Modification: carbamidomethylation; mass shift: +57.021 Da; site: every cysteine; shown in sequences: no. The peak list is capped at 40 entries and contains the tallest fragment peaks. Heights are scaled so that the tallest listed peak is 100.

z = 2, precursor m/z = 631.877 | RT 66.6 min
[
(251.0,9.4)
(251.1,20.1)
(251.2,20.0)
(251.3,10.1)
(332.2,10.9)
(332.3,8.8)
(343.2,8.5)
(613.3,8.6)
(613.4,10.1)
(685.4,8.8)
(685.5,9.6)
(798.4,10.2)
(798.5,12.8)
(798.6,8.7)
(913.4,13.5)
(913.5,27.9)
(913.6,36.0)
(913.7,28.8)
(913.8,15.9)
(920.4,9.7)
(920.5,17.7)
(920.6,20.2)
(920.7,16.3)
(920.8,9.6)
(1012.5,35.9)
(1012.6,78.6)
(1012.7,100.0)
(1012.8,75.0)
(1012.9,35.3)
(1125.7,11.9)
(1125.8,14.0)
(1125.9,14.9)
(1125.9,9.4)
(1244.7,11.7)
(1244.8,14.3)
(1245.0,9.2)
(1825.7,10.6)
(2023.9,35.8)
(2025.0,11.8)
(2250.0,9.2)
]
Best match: HLVDLTIQPVK, near certain
Modifications: none | Chemical formula: C58H99N15O16 | Calculated mass: 1261.7394 Da | Intensity explained: 28% | From protein: Chaperone protein DnaK (dnaK, Q6MT06) | Location: 283-293 | Observed mass: 1261.739 Da | Stretches of unproven order: T6-Q8, P9-K11
What each peak is:
[
(251.0,9.4) ?
(251.1,20.1) b2
(251.2,20.0) ?
(251.3,10.1) ?
(332.2,10.9) b3-H2O
(332.3,8.8) ?
(343.2,8.5) y3
(613.3,8.6) ?
(613.4,10.1) ?
(685.4,8.8) ?
(685.5,9.6) y6
(798.4,10.2) ?
(798.5,12.8) y7
(798.6,8.7) ?
(913.4,13.5) ?
(913.5,27.9) ?
(913.6,36.0) y8
(913.7,28.8) ?
(913.8,15.9) ?
(920.4,9.7) ?
(920.5,17.7) ?
(920.6,20.2) b8
(920.7,16.3) ?
(920.8,9.6) ?
(1012.5,35.9) ?
(1012.6,78.6) ?
(1012.7,100.0) y9
(1012.8,75.0) ?
(1012.9,35.3) ?
(1125.7,11.9) ?
(1125.8,14.0) ?
(1125.9,14.9) y10
(1125.9,9.4) ?
(1244.7,11.7) ?
(1244.8,14.3) ?
(1245.0,9.2) ?
(1825.7,10.6) ?
(2023.9,35.8) ?
(2025.0,11.8) ?
(2250.0,9.2) ?
]

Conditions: Species listed for the study: Mycoplasmoides genitalium G37 and Mycoplasma mycoides subsp. capri str. GM12. Conditions of this sample: strain: JCVI-Syn3A; material: membrane-enriched cell fraction; genotype: synthetic minimal genome; medium: SP4 medium with 3 mg/mL maltose; time: stationary phase; extract: trypsin/Lys-C digest, C18 cleanup. The protease used was trypsin. What were the spectra measured on? LTQ Orbitrap Velos Pro. Fragment tolerance: 0.5 m/z.